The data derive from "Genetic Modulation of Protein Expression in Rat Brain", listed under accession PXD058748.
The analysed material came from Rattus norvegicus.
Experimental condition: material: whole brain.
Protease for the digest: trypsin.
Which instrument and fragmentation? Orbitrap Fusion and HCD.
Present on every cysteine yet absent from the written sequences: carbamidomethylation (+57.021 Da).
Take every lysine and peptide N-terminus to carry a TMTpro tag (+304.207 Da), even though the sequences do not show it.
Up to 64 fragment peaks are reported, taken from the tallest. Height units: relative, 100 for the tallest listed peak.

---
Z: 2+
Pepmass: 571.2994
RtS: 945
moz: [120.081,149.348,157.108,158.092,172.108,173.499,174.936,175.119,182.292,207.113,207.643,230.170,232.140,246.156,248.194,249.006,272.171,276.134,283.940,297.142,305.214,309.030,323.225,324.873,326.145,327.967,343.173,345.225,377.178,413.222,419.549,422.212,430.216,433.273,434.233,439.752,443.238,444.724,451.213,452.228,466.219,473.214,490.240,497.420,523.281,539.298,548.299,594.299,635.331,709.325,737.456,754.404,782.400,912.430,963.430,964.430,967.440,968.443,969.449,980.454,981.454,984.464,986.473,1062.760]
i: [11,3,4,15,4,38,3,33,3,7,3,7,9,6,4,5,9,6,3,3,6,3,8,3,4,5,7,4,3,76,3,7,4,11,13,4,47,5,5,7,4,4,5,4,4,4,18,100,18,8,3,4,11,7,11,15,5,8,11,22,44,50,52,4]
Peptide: QDSFQGR, high
Modifications: only the fixed ones
Chemical formula: C42[13C]7H77N13[15N]2O16
Precursor mass error: -0.5 ppm
Matched intensity: 32%
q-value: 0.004
Source protein: Phosphatase and actin regulator 3 (Phactr3, Q6RFY2)
Organism: Rattus norvegicus
Order taken from the database: none
Fragment annotation:
  594.299 y5
  175.119 y1
  548.299 b2
  635.331 b3
  158.092 y1-NH3
  782.400 b4
  120.081 imm. F
  433.273 b1
  232.140 y2
  709.325 y6
  343.173 y3-NH3
  305.214 tag ion
  490.240 y4-NH3
  754.404 a4
  157.108 y1-H2O